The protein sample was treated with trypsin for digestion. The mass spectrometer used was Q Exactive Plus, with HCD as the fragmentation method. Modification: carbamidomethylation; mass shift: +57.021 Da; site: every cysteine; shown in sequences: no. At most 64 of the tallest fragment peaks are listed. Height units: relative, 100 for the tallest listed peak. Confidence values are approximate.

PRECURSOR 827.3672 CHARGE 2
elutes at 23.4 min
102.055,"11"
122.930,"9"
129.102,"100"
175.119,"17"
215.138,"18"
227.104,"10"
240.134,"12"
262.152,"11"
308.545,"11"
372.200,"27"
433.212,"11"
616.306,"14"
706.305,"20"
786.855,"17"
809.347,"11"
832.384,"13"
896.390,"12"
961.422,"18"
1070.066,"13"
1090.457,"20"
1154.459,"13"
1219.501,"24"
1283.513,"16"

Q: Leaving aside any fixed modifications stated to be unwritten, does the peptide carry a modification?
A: Yes, the peptide bears oxidation on M9.

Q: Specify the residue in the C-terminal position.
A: Arginine, symbol R.

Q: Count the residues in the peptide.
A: Number of residues: 14.

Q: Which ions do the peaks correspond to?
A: 175.12 (y(1) +R) | 262.15 (y(2) +S) | 809.35 (y(7)) | 896.39 (y(8) +S) | 1154.46 (y(10) +EE) | 1283.51 (y(11) +E) | 706.31 (y(12)++ +K) | 616.31 (y(6)-CH4SO) | 832.38 (y(8)-CH4SO) | 961.42 (y(9)-CH4SO) | 102.06 (a(1)) | 215.14 (a(2))

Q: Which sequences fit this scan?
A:
1. EIKEEESEM[Oxidation]AEASR (almost certain, 99%)